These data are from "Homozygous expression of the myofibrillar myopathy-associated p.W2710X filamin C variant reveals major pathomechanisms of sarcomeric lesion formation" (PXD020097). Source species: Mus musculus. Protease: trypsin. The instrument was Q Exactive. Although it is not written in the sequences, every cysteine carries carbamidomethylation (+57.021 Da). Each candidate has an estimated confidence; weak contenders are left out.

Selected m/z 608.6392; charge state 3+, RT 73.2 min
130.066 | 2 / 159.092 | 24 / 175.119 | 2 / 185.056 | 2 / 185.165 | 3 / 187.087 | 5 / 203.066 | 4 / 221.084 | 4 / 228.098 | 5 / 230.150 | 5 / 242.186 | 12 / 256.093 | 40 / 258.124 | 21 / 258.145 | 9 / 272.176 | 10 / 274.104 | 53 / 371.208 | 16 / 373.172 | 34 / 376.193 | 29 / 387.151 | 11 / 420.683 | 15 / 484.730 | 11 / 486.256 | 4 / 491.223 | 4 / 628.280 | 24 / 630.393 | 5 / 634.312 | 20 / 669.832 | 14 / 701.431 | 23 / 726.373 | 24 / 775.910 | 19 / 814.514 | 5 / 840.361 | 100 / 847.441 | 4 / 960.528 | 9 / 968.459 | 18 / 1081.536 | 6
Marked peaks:
* 840.361 = y8
* 274.104 = b3
* 256.093 = b3-H2O
* 373.172 = b4
* 376.193 = y4
* 628.280 = y6
* 726.373 = y13(2+)
* 159.092 = imm. W
* 258.124 = internal AW
* 634.312 = y11(2+)
* 775.910 = y14(2+)
* 968.459 = y9
* 371.208 = internal LAW
* 420.683 = y8(2+)
* 669.832 = y12(2+)
* 242.186 = internal LK
* 484.730 = y9(2+)
* 258.145 = internal SAV
* 1081.536 = y10
* 486.256 = b5
* 203.066 = b2
* 491.223 = y5
* 185.056 = b2-H2O
* 175.119 = y1
Candidates, best first:
* [+27.9949]-SSAVLAWLKPDHDGGSR [80%]
* none of these [20%]